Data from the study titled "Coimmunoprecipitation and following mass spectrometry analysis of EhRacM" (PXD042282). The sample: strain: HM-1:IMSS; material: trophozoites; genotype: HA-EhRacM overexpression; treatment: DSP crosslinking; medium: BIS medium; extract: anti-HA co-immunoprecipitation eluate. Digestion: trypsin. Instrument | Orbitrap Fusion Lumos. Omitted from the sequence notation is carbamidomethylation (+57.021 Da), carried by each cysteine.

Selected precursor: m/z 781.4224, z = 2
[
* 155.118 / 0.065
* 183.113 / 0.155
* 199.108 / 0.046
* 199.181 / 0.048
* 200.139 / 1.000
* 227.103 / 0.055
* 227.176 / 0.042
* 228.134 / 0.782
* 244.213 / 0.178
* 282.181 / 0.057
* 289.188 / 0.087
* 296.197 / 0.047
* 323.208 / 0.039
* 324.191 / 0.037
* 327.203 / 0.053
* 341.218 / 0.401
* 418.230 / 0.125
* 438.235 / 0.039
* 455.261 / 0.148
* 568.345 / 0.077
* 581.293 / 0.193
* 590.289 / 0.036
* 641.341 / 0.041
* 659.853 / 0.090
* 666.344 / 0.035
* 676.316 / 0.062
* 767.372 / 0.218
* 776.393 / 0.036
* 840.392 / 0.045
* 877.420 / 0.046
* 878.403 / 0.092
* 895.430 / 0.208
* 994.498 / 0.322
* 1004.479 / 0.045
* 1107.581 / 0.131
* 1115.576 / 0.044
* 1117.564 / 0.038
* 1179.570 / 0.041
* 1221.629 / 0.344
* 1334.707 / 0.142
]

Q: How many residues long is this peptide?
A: It has 13 residues.

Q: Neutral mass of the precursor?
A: 1560.830 Da. Working: subtract the proton mass 1.00728 from the m/z, then multiply by 2.

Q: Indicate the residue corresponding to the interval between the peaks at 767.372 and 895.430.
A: Between the peaks lies a gap of 128.058, matching glutamine (Q), for which the residue mass is 128.059.

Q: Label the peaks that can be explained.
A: 199.181 is internal-LI-28, 200.139 is a2, 227.176 is internal-LI, 228.134 is b2, 289.188 is y3, 323.208 is b3-18, 324.191 is b3-17, 327.203 is internal-NIV, 341.218 is b3, 418.230 is y4, 438.235 is b4-17, 455.261 is b4, 568.345 is b5, 581.293 is y5, 767.372 is y6, 877.420 is y7-18, 878.403 is y7-17, 895.430 is y7, 994.498 is y8, 1107.581 is y9, 1221.629 is y10, 1334.707 is y11

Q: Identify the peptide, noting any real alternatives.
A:
1) NLINIVQWYEAAK (99%)